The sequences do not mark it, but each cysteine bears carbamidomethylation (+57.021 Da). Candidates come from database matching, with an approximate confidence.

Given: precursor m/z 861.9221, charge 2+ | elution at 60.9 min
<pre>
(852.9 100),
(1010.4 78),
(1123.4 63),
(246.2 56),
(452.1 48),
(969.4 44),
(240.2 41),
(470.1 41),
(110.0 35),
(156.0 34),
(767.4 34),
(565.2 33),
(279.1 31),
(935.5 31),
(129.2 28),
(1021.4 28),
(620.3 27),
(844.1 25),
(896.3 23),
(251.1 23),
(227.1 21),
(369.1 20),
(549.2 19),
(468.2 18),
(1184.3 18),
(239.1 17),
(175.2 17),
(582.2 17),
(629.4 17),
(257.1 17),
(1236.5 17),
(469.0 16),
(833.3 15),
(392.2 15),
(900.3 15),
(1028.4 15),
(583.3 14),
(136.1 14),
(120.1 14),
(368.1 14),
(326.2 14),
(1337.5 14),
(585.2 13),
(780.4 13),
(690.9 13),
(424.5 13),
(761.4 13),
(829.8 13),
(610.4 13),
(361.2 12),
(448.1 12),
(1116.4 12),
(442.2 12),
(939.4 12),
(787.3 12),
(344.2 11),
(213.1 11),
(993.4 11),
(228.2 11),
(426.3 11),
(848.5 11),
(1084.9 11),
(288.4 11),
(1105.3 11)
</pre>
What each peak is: y1 175.2, y2 246.2, y3 361.2, y4 448.1, y5 549.2, y6 620.3, y7 767.4, y8 896.3, y9 1010.4, y10 1123.4, y11 1236.5, y12 1337.5, b2 257.1, y9-NH3 993.4, b2-H2O 239.1, b2-NH3 240.2, b3-H2O 368.1, b3-NH3 369.1, b4-NH3 470.1, b5-H2O 582.2, b8-NH3 939.4, prec-H2O^2 852.9, imm F 120.1
Proposed peptide: QQETLLNEFATSDAR [0.99]
Formula: C72H115N21O28 | Precursor error: +4.4 ppm | Matched intensity: 47% | Backbone bonds with an ion: 13 of 14 | Order not shown by the fragments: none

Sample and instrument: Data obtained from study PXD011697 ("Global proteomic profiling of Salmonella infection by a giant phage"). Sample organism: Salmonella phage SPN3US. Experimental condition: material: cells; medium: M9CA medium with glucose. The proteins had been digested by trypsin. Source instrument: Orbitrap Fusion Lumos. Fragment tolerance: 0.5 m/z.